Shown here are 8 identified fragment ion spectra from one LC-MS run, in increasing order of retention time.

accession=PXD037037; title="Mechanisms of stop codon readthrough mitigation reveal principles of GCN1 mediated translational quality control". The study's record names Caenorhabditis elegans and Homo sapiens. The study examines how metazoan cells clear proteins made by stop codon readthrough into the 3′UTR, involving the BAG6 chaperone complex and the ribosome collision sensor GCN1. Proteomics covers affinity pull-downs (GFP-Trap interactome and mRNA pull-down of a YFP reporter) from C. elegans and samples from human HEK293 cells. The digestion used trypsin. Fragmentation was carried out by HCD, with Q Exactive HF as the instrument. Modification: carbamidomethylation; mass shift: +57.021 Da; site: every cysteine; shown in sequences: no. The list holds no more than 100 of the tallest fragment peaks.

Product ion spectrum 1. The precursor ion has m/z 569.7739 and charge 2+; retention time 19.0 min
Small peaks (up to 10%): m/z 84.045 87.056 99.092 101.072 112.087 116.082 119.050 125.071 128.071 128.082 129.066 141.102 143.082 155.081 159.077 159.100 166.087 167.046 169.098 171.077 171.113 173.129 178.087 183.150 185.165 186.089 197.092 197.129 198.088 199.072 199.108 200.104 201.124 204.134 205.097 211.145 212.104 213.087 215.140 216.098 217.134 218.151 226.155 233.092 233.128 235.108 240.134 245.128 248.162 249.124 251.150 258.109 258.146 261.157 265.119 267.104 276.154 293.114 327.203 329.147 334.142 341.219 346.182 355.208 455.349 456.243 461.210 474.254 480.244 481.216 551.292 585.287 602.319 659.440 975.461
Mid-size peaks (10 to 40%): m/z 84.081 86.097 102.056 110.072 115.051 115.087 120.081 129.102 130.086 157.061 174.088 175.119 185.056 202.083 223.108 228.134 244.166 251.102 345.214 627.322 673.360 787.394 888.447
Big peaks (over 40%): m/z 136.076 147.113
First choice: YSTNAQEPTK
Confidence: 0.99
Modifications: none | Calculated mass: 1137.5302 Da | Protein match: Coiled-coil domain-containing protein 51 (CELE_ZC477.3, H2KZ70) | Stretches of unproven order: none
Annotation:
- y(1), 147.113
- y(2), 248.162
- y(3), 345.214
- y(4), 474.254
- y(5), 602.319
- y(6), 673.360
- y(7), 787.394
- y(8), 888.447
- y(9), 975.461
- b(2), 251.102
- y(1)-H2O, 129.102
- y(1)-NH3, 130.086
- y(3)-H2O, 327.203
- y(4)-H2O, 456.243
- y(5)-NH3, 585.287
- b(2)-H2O, 233.092
- b(3)-H2O, 334.142
- a(2), 223.108
- AQE internal, 329.147
- imm E-H2O, 84.045
- imm K-NH3, 84.081
- imm N, 87.056
- imm Q, 101.072
- imm E, 102.056
- imm Y, 136.076

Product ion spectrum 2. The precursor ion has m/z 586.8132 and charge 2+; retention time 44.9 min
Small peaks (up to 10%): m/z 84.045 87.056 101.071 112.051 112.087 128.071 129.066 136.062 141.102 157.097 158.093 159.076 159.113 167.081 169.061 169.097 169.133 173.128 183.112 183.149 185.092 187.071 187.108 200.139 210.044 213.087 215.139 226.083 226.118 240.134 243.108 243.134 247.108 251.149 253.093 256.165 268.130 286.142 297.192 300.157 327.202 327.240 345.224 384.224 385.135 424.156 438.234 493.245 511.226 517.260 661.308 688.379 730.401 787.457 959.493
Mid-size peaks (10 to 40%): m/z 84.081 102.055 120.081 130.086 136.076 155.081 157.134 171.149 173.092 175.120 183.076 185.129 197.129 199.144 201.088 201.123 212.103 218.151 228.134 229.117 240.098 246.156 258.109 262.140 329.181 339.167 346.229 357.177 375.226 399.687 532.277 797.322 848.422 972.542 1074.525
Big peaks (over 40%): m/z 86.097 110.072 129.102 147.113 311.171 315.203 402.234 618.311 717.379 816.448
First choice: EAGVVVTDSPAK
Confidence: 0.99
Modifications: none | Calculated mass: 1171.6085 Da | Protein match: Succinate--CoA ligase [ADP/GDP-forming] subunit alpha, mitochondrial (sucl-1, P53596) | Stretches of unproven order: E1-A2
Annotation:
- y(1), 147.113
- y(2), 218.151
- y(3), 315.203
- y(4), 402.234
- y(5), 517.260
- y(6), 618.311
- y(7), 717.379
- y(8), 816.448
- y(10), 972.542
- b(2), 201.088
- b(3), 258.109
- b(4), 357.177
- y(1)-H2O, 129.102
- y(1)-NH3, 130.086
- y(2)-H2O, 200.139
- y(2)-NH3, 201.123
- y(3)-H2O, 297.192
- y(4)-H2O, 384.224
- b(2)-H2O, 183.076
- b(3)-H2O, 240.098
- b(4)-H2O, 339.167
- b(5)-H2O, 438.234
- a(1), 102.055
- a(2), 173.092
- a(4), 329.181
- AGV internal, 228.134
- GVV internal, 256.165
- AGVV internal, 327.202
- imm E-H2O, 84.045
- imm K-NH3, 84.081

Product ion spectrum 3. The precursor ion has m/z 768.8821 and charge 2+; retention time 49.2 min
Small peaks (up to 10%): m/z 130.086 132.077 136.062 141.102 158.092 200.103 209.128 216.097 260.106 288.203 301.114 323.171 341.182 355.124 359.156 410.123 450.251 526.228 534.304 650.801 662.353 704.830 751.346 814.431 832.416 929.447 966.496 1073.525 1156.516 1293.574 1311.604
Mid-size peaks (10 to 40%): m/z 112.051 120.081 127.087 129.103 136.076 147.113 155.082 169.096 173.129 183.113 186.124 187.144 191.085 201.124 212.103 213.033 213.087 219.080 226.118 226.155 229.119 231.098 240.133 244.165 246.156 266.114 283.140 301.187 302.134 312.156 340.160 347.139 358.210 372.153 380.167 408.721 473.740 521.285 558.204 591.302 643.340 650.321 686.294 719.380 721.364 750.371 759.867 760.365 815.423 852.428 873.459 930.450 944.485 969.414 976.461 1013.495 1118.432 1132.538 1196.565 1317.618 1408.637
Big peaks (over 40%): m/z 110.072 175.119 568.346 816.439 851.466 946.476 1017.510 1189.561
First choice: KPDTEDPADPLGGPK
Confidence: 0.99
Modifications: none | Calculated mass: 1535.7468 Da | Protein match: Titin-like (CELE_F35A5.1, Q20007) | Stretches of unproven order: T4-E5, P7-D9, P10-L11
Annotation:
- y(1), 147.113
- y(2), 244.165
- y(3), 301.187
- y(4), 358.210
- y(6), 568.346
- y(9), 851.466
- y(10), 966.496
- y(12), 1196.565
- y(13), 1311.604
- y(14), 1408.637
- y(14)²⁺, 704.830
- b(2), 226.155
- b(3), 341.182
- b(6), 686.294
- b(9), 969.414
- b(13), 1293.574
- y(1)-H2O, 129.103
- y(1)-NH3, 130.086
- b(2)-NH3, 209.128
- b(3)-H2O, 323.171
- parent-H2O²⁺, 759.867
- parent-NH3²⁺, 760.365
- GGP internal, 212.103
- PDTED internal, 558.204

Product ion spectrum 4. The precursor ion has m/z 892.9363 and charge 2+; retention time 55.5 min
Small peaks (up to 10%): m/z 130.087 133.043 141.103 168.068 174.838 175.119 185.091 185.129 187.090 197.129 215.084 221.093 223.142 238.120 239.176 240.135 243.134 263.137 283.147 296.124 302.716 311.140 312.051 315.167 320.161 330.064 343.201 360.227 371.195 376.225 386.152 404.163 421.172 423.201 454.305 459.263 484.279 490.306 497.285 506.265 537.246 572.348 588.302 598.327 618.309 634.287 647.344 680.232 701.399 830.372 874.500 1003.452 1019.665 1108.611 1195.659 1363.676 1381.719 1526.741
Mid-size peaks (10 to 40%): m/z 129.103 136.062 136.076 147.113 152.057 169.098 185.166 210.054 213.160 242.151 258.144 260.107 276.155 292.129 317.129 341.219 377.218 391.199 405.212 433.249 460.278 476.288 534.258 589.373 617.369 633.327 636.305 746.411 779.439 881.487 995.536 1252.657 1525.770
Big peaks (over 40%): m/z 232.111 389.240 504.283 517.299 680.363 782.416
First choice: CVGSEGSLNVPSTHNVK
Confidence: 0.99
Modifications: only the fixed ones | Calculated mass: 1783.8523 Da | Protein match: Nicotinic receptor-associated protein 4 (nra-4, H2KYE0) | Stretches of unproven order: C1-V2, P11-S12, N15-V16
Annotation:
- y(1), 147.113
- y(3), 360.227
- y(4), 497.285
- y(5), 598.327
- y(7), 782.416
- y(8), 881.487
- y(9), 995.536
- y(10), 1108.611
- y(11), 1195.659
- y(12), 1252.657
- y(13), 1381.719
- y(15), 1525.770
- b(2), 260.107
- b(3), 317.129
- b(4), 404.163
- b(10), 1003.452
- y(1)-H2O, 129.103
- y(1)-NH3, 130.087
- y(3)-NH3, 343.201
- y(13)-H2O, 1363.676
- b(4)-H2O, 386.152
- a(1), 133.043
- a(2), 232.111
- GSL-H2O internal, 240.135
- GSL internal, 258.144
- SLN internal, 315.167
- PSTH internal, 423.201
- PSTHN internal, 537.246

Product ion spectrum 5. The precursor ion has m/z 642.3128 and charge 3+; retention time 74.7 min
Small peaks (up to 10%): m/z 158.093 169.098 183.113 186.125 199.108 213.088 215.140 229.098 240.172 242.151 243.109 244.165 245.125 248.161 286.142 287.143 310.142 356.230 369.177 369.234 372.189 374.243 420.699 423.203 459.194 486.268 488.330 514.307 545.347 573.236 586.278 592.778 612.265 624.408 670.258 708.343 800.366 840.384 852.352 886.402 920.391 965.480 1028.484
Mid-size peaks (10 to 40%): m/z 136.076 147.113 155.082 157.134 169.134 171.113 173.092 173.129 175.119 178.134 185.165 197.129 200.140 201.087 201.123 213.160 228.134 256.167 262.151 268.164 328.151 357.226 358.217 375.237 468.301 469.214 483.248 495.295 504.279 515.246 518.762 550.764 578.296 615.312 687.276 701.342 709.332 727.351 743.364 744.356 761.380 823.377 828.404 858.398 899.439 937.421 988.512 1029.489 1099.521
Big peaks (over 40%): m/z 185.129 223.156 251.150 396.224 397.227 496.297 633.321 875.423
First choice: HIPTEMNNLNQEEISR
Confidence: 0.99
Modifications: none | Calculated mass: 1923.9109 Da | Protein match: Alpha-1,2-mannosyltransferase algn-9 (algn-9, P54002) | Stretches of unproven order: H1-I2, P3-E5
Annotation:
- y(1), 175.119
- y(2), 262.151
- y(3), 375.237
- y(4), 504.279
- y(5), 633.321
- y(6), 761.380
- y(7), 875.423
- y(8), 988.512
- b(2), 251.150
- b(5), 578.296
- b(6), 709.332
- b(7), 823.377
- b(8), 937.421
- b(8)²⁺, 469.214
- y(1)-NH3, 158.093
- y(2)-NH3, 245.125
- y(3)-H2O, 357.226
- y(4)-H2O, 486.268
- y(5)-H2O, 615.312
- y(6)-H2O, 743.364
- y(6)-NH3, 744.356
- y(6)-H2O²⁺, 372.189
- y(7)-NH3, 858.398
- b(8)-NH3, 920.391
- a(2), 223.156
- PT-CO internal, 171.113
- IS-CO internal, 173.129
- IS-H2O internal, 183.113
- PT internal, 199.108
- NL-CO internal, 200.140
- IS internal, 201.123
- NL internal, 228.134
- NQ internal, 243.109
- PTE-H2O internal, 310.142
- PTE internal, 328.151
- PTEM internal, 459.194
- PTEMN internal, 573.236
- PTEMNN internal, 687.276

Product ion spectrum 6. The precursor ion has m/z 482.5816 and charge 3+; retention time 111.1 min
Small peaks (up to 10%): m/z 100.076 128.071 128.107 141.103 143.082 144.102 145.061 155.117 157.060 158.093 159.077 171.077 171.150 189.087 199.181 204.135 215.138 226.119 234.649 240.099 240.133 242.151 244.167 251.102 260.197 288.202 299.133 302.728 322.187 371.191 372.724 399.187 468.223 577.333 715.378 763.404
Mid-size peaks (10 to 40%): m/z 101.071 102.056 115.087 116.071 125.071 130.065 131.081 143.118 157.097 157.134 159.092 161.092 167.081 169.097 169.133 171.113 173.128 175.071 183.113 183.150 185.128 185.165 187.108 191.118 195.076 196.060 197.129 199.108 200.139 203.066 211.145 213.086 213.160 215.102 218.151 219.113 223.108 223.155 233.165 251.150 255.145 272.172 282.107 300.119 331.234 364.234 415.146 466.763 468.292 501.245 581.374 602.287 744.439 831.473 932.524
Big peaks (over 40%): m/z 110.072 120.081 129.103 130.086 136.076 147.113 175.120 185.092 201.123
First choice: DPSDVTSYLHLAK
Confidence: 0.99
Modifications: none | Calculated mass: 1444.7198 Da | Protein match: TPR_REGION domain-containing protein (CELE_D2005.4, Q93410) | Stretches of unproven order: D1-P2
Annotation:
- y(1), 147.113
- y(2), 218.151
- y(3), 331.234
- y(4), 468.292
- y(4)²⁺, 234.649
- y(5), 581.374
- y(6), 744.439
- y(6)²⁺, 372.724
- y(7), 831.473
- y(8), 932.524
- y(8)²⁺, 466.763
- b(2), 213.086
- b(3), 300.119
- b(4), 415.146
- y(1)-H2O, 129.103
- y(1)-NH3, 130.086
- y(2)-H2O, 200.139
- y(2)-NH3, 201.123
- b(2)-H2O, 195.076
- b(3)-H2O, 282.107
- a(2), 185.092
- HLA internal, 322.187
- LHL internal, 364.234
- PSDV internal, 399.187
- SYLH internal, 501.245
- imm H, 110.072
- imm Y, 136.076

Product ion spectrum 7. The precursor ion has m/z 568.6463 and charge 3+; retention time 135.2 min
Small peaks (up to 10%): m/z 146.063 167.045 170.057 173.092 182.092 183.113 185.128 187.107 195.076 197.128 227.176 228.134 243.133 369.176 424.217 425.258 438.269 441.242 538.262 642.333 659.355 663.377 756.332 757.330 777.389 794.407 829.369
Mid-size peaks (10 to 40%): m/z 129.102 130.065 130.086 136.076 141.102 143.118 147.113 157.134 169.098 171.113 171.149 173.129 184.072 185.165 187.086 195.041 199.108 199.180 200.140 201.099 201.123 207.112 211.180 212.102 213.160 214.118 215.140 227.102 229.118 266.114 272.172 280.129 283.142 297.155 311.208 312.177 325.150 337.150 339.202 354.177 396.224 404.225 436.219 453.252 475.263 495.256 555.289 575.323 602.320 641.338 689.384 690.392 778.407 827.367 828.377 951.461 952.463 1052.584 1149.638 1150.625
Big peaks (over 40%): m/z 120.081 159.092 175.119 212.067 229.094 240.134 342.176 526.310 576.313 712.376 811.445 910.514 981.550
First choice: NNLVNPAAVVADTLHR
Confidence: 0.99
Modifications: none | Calculated mass: 1702.9115 Da | Stretches of unproven order: none
Annotation:
- y(1), 175.119
- y(2), 312.177
- y(3), 425.258
- y(4), 526.310
- y(5), 641.338
- y(6), 712.376
- y(7), 811.445
- y(8), 910.514
- y(9), 981.550
- y(10), 1052.584
- y(11), 1149.638
- y(11)²⁺, 575.323
- b(2), 229.094
- b(3), 342.176
- b(4), 441.242
- b(5), 555.289
- b(8), 794.407
- b(2)-NH3, 212.067
- b(3)-NH3, 325.150
- b(4)-NH3, 424.217
- b(5)-NH3, 538.262
- b(8)-NH3, 777.389
- a(2), 201.099
- PAA internal, 240.134
- NPA internal, 283.142
- PAAV internal, 339.202
- NPAA internal, 354.177
- PAAVV internal, 438.269

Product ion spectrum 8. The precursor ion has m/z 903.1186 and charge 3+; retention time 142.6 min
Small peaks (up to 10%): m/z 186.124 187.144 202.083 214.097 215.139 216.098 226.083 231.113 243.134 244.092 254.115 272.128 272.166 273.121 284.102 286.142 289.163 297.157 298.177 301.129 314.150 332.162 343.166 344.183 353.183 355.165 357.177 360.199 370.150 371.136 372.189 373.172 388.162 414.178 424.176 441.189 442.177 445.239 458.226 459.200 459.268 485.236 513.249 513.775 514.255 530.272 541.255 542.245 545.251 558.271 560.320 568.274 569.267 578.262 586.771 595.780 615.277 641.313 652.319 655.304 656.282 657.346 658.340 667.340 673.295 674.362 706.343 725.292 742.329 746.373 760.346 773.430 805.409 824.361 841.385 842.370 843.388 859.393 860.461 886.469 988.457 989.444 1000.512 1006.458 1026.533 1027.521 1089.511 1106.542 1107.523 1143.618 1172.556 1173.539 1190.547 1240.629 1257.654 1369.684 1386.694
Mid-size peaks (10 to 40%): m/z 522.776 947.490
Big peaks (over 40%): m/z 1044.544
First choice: WNSAVDSVFTTIENVPSSVNTVANR
Confidence: 0.99
Modifications: none | Calculated mass: 2706.3249 Da | Protein match: MICOS complex subunit MIC13 (CELE_W04C9.2, Q9TZE0) | Stretches of unproven order: W1-N2, S7-V8, T11-I12, N24-R25
Annotation:
- y(2), 289.163
- y(3), 360.199
- y(4), 459.268
- y(5), 560.320
- y(6), 674.362
- y(7), 773.430
- y(8), 860.461
- y(9), 947.490
- y(10), 1044.544
- y(10)²⁺, 522.776
- y(11), 1143.618
- y(12), 1257.654
- y(13), 1386.694
- b(2), 301.129
- b(3), 388.162
- b(4), 459.200
- b(5), 558.271
- b(6), 673.295
- b(8), 859.393
- b(9), 1006.458
- b(10), 1107.523
- y(10)-H2O, 1026.533
- y(10)-NH3, 1027.521
- y(10)-H2O²⁺, 513.775
- y(10)-NH3²⁺, 514.255
- y(12)-NH3, 1240.629
- y(13)-NH3, 1369.684
- b(2)-NH3, 284.102
- b(3)-H2O, 370.150
- b(3)-NH3, 371.136
- b(4)-H2O, 441.189
- b(4)-NH3, 442.177
- b(8)-H2O, 841.385
- b(8)-NH3, 842.370
- b(9)-H2O, 988.457
- b(9)-NH3, 989.444
- b(10)-H2O, 1089.511
- b(11)-H2O, 1190.547
- a(5), 530.272
- TI-CO internal, 187.144
- NS internal, 202.083
- TI internal, 215.139
- NT internal, 216.098
- EN-H2O internal, 226.083
- IE internal, 243.134
- EN internal, 244.092
- NSA internal, 273.121
- AVD internal, 286.142
- TIE internal, 344.183
- IEN internal, 357.177
- NSAV internal, 372.189
- SAVD internal, 373.172
- TIEN internal, 458.226
- PSSVN internal, 485.236